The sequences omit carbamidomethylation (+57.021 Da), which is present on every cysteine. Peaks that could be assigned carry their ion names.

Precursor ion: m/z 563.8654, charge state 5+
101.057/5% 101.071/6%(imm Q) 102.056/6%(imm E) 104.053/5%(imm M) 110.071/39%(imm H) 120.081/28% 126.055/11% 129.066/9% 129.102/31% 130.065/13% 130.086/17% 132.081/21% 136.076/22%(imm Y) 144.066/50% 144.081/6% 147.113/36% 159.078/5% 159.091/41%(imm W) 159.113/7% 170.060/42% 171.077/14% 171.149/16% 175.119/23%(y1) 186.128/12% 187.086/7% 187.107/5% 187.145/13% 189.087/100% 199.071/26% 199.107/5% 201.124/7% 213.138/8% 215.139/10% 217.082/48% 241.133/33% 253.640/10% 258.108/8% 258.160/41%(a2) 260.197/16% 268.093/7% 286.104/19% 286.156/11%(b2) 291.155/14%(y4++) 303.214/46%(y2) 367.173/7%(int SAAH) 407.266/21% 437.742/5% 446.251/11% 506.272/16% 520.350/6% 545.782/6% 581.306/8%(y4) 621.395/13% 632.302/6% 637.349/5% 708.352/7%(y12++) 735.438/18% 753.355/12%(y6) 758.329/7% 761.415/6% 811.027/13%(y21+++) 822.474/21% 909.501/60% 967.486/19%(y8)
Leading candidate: WVVSAAHCMQETPDHVTIGDYDKR
How sure: 90%
Modifications: only the fixed ones; Molecular formula: C121H183N35O39S2; Theoretical neutral mass: 2814.2854 Da; Error: +1.9 ppm; Matched intensity: 28%; Bonds covered: 8 of 23; Protein match: Coagulation factor IX-like (LOC106612366, A0A1S3SX40); Location: 278-301; Taxon: Salmo salar; Order not fixed by the main ion series: W1-V2, S4-T12, P13-V16, T17-I18, G19-D20, Y21-D22

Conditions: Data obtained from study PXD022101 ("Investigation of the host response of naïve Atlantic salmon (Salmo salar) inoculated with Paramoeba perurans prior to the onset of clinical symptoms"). The sample under study is from Salmo salar. Experimental condition: material: blood serum. Cleavage enzyme: trypsin. Mass spectrometer: Q Exactive. Fragmentation method: HCD.